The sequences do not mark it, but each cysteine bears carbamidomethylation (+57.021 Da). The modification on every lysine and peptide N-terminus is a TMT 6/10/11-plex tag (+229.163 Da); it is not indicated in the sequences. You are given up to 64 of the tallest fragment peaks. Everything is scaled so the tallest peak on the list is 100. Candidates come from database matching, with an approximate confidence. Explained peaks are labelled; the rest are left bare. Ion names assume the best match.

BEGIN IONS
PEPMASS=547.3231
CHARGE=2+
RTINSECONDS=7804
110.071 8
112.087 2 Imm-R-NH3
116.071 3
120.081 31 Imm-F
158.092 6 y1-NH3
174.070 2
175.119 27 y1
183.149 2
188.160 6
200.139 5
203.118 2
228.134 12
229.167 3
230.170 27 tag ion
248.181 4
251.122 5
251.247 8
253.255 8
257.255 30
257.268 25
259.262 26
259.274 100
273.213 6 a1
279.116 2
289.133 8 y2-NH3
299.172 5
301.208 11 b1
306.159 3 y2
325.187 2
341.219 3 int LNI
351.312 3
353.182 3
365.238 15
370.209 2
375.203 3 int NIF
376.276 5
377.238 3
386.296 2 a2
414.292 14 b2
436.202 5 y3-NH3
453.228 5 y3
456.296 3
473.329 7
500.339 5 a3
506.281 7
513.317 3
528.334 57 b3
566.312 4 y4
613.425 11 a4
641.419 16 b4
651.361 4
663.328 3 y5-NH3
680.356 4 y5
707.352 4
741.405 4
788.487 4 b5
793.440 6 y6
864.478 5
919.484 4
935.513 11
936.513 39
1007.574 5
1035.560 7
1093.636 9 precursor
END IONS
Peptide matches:
1) ALNIFMR - very high
Chemical formula: C47[13C]4H85N12[15N]O11S
Precursor mass error: -0.0 ppm
Intensity explained: 41%
Bond coverage: 6 of 6
Species: Mytilus galloprovincialis
Order taken from the database: none

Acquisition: The sample was prepared from Mytilus galloprovincialis. Conditions of this sample: material: oocytes; multiplexed conditions: seawater control, DMSO 1.5 M, ethylene glycol 1.5 M, each cryoprotectant with flash freezing or monitored slow freezing; fraction: 8. Digested with trypsin. Instrument for these spectra: LTQ Orbitrap Elite.